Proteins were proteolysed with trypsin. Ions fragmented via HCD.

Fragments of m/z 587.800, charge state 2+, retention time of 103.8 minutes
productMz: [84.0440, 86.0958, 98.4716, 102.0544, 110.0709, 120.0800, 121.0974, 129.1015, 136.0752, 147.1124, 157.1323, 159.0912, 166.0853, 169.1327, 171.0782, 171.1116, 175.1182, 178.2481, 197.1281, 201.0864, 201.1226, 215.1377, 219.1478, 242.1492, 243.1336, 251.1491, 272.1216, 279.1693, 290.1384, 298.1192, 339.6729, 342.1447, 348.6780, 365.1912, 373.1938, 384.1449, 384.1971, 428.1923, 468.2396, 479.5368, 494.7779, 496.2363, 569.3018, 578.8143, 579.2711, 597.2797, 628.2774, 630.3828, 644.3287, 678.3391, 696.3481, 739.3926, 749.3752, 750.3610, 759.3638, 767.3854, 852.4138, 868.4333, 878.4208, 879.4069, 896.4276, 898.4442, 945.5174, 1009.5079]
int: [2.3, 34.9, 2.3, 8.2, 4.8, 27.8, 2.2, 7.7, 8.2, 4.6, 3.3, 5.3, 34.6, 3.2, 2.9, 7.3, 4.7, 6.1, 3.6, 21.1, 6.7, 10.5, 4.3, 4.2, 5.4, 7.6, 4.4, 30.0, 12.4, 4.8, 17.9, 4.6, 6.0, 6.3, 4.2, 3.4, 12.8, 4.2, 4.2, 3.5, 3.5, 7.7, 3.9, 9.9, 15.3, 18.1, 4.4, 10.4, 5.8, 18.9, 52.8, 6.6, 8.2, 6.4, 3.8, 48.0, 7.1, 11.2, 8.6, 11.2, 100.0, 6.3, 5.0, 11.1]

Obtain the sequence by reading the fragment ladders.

Converting the precursor at m/z 587.800 (2+) to neutral mass gives 1173.585 Da.

b series, N-terminal residue first, counted from a proton (1.007):
b2 251.1491: +250.1418 = a gap (could be H + L/I, in either order)
b3 365.1912: +114.0421 = N
b4 496.2363: +131.0451 = M
b5 597.2797: +101.0434 = T
b6 696.3481: +99.0684 = V
b7 767.3854: +71.0373 = A
b8 896.4276: +129.0422 = E
b9 1009.5079: +113.0803 = L/I
Delta (MH+ - H2O - last b): 147.07 = F

These steps get as far as <gap 250.1418>NMTVAELF, leaving the gaps open. I and L are not distinguished.

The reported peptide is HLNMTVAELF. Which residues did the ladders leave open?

250.1418 Da is HL, whose residues add up to 250.143.
The peptide's calculated mass is 1173.585 Da.

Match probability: 0.99
Fragment ions:
- 84.0440: imm E-H2O
- 86.0958: imm L/I
- 102.0544: imm E
- 110.0709: imm H
- 120.0800: imm F
- 166.0853: y1
- 171.1116: internal-VA
- 201.0864: internal-AE
- 201.1226: internal-TV
- 215.1377: internal-EL-CO
- 243.1336: internal-EL
- 251.1491: b2
- 279.1693: y2
- 290.1384: b5-H2O(2+)
- 339.6729: b6-H2O(2+)
- 348.6780: b6(2+)
- 365.1912: b3
- 384.1971: b7(2+)
- 468.2396: a4
- 496.2363: b4
- 579.2711: b5-H2O
- 597.2797: b5
- 678.3391: b6-H2O
- 696.3481: b6
- 739.3926: a7
- 749.3752: b7-H2O
- 750.3610: b7-NH3
- 767.3854: b7
- 868.4333: a8
- 878.4208: b8-H2O
- 879.4069: b8-NH3
- 896.4276: b8
- 1009.5079: b9